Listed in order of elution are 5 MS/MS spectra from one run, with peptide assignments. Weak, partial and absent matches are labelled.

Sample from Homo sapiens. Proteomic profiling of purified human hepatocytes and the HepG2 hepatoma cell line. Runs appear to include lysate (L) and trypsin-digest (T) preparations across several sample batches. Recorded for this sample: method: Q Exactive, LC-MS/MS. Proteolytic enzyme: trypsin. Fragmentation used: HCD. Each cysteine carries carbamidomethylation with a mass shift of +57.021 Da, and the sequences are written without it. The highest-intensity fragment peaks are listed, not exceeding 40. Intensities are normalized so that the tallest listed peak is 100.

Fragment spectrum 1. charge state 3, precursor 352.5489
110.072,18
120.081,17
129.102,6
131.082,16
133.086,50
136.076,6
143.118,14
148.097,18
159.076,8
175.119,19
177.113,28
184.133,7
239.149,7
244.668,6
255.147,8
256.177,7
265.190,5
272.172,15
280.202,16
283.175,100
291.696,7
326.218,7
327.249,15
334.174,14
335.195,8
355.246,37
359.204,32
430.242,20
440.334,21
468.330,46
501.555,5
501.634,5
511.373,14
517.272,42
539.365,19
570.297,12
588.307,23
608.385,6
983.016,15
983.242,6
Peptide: RVVLASASPR
Certainty: 99%
Peak assignments:
- b2-NH3^2, 120.081
- int(AS-CO), 131.082
- int(AS), 159.076
- y1, 175.119
- b2-NH3, 239.149
- y2-NH3, 255.147
- b2, 256.177
- y2, 272.172
- a3, 327.249
- b3, 355.246
- y3, 359.204
- y4, 430.242
- a4, 440.334
- b4, 468.330
- a5, 511.373
- y5, 517.272
- b5, 539.365
- y6-H2O, 570.297
- y6, 588.307
- b6-H2O, 608.385

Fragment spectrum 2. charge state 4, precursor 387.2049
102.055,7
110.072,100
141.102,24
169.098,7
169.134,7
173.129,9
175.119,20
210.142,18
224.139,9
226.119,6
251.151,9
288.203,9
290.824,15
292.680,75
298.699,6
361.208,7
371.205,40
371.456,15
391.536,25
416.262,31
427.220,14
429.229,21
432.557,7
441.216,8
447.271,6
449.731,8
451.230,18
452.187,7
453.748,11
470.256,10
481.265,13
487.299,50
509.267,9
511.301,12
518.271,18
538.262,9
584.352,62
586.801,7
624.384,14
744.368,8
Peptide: M(ox)LLHEGQHPAQLR
Certainty: 99%
Peak assignments:
- imm E, 102.055
- imm H, 110.072
- int(PA-CO), 141.102
- int(PA), 169.098
- y1, 175.119
- int(LH), 251.151
- y2, 288.203
- y5^2, 292.680
- y6^2, 361.208
- p-CH4SO^4, 371.205
- p-CH4SO^4 isotope, 371.456
- y10^3, 391.536
- y3, 416.262
- y11^3, 429.229
- b4-CH4SO, 447.271
- int(HEGQ), 452.187
- y8^2, 453.748
- y4, 487.299
- y9-H2O^2, 509.267
- y9^2, 518.271
- y5, 584.352
- y10^2, 586.801

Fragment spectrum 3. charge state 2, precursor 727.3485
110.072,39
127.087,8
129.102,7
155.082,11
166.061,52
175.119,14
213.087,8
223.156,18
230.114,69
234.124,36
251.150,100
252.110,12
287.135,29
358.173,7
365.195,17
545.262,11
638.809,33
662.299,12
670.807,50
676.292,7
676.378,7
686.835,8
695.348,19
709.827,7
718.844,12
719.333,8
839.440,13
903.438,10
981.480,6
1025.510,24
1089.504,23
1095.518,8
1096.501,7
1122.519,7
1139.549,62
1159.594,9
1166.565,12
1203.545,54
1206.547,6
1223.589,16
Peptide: IHNGESMSYLFR
Certainty: 45%
Next best: IHNGESM(ox)AYLFR - 45%
Peak assignments, taking the likeliest candidate:
- imm H, 110.072
- y1, 175.119
- a2, 223.156
- b2, 251.150
- int(HN), 252.110
- b3, 365.195
- y11-NH3^2, 662.299
- y11^2, 670.807
- y7, 903.438
- y9, 1089.504
- y10, 1203.545

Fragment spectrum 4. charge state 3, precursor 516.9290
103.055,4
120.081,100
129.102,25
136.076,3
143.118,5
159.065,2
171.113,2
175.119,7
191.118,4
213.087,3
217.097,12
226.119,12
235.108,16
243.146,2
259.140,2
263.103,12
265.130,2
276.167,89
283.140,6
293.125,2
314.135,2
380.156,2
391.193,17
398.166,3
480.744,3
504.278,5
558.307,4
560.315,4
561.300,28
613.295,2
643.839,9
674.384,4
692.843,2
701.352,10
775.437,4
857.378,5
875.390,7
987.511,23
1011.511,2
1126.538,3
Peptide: FDGNKPDTLGLN(deam)TR
Certainty: 99%
Peak assignments:
- imm F, 120.081
- int(LG-CO), 143.118
- int(LG), 171.113
- y1, 175.119
- int(PD), 213.087
- a2, 235.108
- int(NK), 243.146
- y2-NH3, 259.140
- b2, 263.103
- y2, 276.167
- int(PDT), 314.135
- y3, 391.193
- y4, 504.278
- y10^2, 558.307
- y5, 561.300
- y12^2, 643.839
- y6, 674.384
- y13-NH3^2, 692.843
- y13^2, 701.352
- y7, 775.437
- b8-H2O, 857.378
- b8, 875.390
- y9, 987.511

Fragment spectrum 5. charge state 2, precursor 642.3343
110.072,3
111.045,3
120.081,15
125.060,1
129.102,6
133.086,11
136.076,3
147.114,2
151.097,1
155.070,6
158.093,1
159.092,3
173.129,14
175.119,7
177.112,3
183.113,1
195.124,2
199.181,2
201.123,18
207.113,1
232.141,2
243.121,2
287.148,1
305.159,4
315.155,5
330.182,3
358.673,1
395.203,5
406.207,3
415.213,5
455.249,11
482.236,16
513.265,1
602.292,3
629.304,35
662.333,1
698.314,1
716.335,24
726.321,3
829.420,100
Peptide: (carb)-PWKLSFSYGR
Certainty: 90%
Peak assignments:
- imm F, 120.081
- imm Y, 136.076
- y1-NH3, 158.093
- imm W, 159.092
- int(LS-CO), 173.129
- y1, 175.119
- int(LS-H2O), 183.113
- int(LS), 201.123
- y2, 232.141
- y5^2, 315.155
- y6^2, 358.673
- y3, 395.203
- y7-H2O^2, 406.207
- y7^2, 415.213
- y4, 482.236
- y5, 629.304
- y6, 716.335
- y7, 829.420